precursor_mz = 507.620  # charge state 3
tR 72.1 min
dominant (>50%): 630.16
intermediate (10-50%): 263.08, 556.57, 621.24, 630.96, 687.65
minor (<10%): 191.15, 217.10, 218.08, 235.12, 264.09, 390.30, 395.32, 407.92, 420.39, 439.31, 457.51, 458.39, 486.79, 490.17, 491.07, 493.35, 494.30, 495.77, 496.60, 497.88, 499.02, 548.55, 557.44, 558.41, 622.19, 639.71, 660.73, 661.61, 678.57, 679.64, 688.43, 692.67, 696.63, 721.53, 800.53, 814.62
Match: FDFTPVGK[+8.0142]PANIAK[+8.0142] (99%)
Modified residues: a heavy SILAC label on K8 and a heavy SILAC label on K14
Calculated mass: 1519.8370 Da
Matched intensity: 71%
Cleavages seen: 5 of 13
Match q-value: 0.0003
Protein's organism: Staphylococcus aureus
Residues whose order the peaks leave open: T4-V6, G7-K8, P9-K14
Explained peaks: y12(2+) 630.16, y13(2+) 687.65, y6 621.24, y11(2+) 556.57, b2 263.08, y6+i 622.19, a2 235.12, y13-H2O(2+) 678.57, y8 814.62

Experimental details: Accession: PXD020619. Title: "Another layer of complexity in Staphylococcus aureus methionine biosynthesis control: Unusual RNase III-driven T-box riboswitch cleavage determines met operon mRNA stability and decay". This one is from Staphylococcus aureus subsp. aureus str. Newman. Protease for the digest: trypsin. Fragmentation technique: CID. Low-resolution MS/MS; allow 0.5 m/z on fragment masses.